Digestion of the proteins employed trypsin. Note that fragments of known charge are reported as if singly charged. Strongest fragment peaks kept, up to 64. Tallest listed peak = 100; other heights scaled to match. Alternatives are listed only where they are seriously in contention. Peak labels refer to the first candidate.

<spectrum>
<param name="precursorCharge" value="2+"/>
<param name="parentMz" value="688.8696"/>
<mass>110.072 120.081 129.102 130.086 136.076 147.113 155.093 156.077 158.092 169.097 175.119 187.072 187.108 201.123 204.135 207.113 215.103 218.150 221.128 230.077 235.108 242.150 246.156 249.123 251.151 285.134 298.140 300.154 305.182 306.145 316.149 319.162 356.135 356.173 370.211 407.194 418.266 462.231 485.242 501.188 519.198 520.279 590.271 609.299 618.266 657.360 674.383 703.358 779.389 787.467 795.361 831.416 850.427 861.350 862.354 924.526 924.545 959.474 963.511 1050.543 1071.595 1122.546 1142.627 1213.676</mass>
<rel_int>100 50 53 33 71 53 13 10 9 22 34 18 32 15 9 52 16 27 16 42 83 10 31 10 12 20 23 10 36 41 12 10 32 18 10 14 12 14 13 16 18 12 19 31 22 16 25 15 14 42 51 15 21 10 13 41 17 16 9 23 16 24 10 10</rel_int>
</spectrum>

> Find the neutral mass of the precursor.
1375.725 Da [(m/z − 1.00728) × 2].

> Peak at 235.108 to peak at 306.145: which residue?
The gap equals 71.037 and corresponds to alanine (A), which has a residue mass of 71.037.

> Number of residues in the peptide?
Number of residues: 12.

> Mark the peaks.
immonium H (110.072); immonium F (120.081); y1-H2O+ (129.102); y1-NH3+ (130.086); immonium Y (136.076); y1+ (147.113); y2-NH3+ (201.123); a2+ (207.113); y2+ (218.150); b2+ (235.108); int. LQ (242.150); int. HL (251.151); int. FH (285.134); y3+ (305.182); b3+ (306.145); int. AFH (356.173); int. LQQ (370.211); y4+ (418.266); b5+ (590.271); y6-NH3+ (657.360); y6+ (674.383); b6+ (703.358); y7+ (787.467); b7+ (831.416); y8+ (924.526); b8+ (959.474); y9+ (1071.595); y10+ (1142.627); y11+ (1213.676)

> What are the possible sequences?
YAAFHLQQLSAK - 99%

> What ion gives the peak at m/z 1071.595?
Ion y9+ is the peak at m/z 1071.595: the last 9 residues (FHLQQLSAK), charge 1+.

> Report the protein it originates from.
Clustered mitochondria protein homolog (LOC118269190, A0A9R0D4P0, Spodoptera frugiperda), residues 892 to 903; number of other genes with the same peptide: 2.

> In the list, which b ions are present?
b2, b3, b5, b6, b7 and b8.

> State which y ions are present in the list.
y1, y2, y3, y4, y6, y7, y8, y9, y10 and y11.